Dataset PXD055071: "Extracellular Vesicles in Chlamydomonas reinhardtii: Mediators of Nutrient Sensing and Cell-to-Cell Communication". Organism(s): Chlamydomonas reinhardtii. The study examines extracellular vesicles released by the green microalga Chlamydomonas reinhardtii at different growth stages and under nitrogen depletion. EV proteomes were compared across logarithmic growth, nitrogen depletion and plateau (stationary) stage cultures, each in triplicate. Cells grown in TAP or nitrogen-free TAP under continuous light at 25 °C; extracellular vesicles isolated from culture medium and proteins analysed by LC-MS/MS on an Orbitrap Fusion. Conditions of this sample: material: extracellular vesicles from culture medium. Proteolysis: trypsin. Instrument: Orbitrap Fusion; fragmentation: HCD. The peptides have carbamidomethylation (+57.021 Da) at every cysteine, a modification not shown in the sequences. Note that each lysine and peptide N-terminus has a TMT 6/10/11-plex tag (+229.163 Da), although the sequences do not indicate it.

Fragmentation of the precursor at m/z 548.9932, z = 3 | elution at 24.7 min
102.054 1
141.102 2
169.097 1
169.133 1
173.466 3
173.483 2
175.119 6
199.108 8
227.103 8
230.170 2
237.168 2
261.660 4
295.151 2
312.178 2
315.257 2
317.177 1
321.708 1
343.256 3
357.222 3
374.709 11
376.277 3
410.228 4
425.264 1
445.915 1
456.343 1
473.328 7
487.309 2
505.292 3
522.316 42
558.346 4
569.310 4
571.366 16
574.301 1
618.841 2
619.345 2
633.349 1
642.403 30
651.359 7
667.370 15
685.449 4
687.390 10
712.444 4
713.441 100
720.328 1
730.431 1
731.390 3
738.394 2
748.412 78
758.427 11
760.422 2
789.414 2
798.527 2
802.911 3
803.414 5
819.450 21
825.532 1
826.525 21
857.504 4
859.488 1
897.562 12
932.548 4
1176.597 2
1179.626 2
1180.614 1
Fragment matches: y1 (175.12) | y2 (312.18) | y3 (425.26) | y4 (522.32) | y4++ (261.66) | y5 (651.36) | y6 (748.41) | y6++ (374.71) | y7 (819.45) | y7++ (410.23) | b1 (343.26) | b2 (456.34) | b3 (571.37) | b4 (642.40) | b5 (713.44) | b6 (826.53) | b7 (897.56) | y2-NH3 (295.15) | y4-NH3 (505.29) | y5-H2O (633.35) | y5-H2O++ (317.18) | y6-NH3 (731.39) | a1 (315.26) | a5 (685.45) | a6 (798.53) | AP-CO internal (141.10) | AP internal (169.10) | PE-CO internal (199.11) | PE internal (227.10) | PEPIH internal (574.30) | imm(E) (102.05) | tag ion (230.17)
Top hit: ILDAAIAPEPIHR
P(correct): 0.99
Competing matches: none in contention
Formula: C72[13C]4H126N19[15N]O20; Calculated mass: 1643.9562 Da; Precursor mass error: +1.0 ppm; Matched intensity: 78%; Bond coverage: 12 of 12; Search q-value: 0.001; Source protein: Elongation factor Tu, chloroplastic (CHLRE_17g737250v5, A8JCA8); Location: 808-820; Taxon: Chlamydomonas reinhardtii; Observed mass: 1643.958 Da